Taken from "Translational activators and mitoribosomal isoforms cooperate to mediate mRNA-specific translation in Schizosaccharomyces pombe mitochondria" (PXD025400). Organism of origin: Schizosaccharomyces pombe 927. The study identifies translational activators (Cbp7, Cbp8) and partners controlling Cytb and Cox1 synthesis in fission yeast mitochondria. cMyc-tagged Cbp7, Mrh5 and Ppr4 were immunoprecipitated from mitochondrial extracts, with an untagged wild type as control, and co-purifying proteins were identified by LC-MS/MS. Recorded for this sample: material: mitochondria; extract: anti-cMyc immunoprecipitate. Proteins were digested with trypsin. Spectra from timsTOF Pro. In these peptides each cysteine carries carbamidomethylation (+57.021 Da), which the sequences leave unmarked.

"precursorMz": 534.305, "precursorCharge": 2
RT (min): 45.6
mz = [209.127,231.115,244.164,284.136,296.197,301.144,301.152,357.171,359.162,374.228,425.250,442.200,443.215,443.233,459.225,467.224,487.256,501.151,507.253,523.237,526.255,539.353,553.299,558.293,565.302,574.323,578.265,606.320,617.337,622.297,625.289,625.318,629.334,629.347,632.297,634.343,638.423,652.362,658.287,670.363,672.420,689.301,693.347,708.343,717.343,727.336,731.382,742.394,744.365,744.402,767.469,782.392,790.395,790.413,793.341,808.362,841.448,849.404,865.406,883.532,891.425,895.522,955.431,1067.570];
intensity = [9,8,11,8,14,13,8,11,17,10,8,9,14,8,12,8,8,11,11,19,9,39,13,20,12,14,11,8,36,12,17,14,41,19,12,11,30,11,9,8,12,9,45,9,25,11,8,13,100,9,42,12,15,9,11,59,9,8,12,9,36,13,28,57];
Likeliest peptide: ATQEVPVVPK
Assignment confidence: high
Lower-ranked matches: n/a
Elemental formula: C48H82N12O15
Monoisotopic mass: 1066.6023 Da
Intensity explained: 14%
Backbone bonds with an ion: 5 of 9
Source protein: DNA polymerase gamma (mip1, Q12704)
Position in protein: 459-468
Species: Schizosaccharomyces pombe
Fragment matches: 244.164 is y2, 301.152 is b3, 539.353 is y5, 638.423 is y6, 708.343 is b7-NH3, 767.469 is y7, 895.522 is y8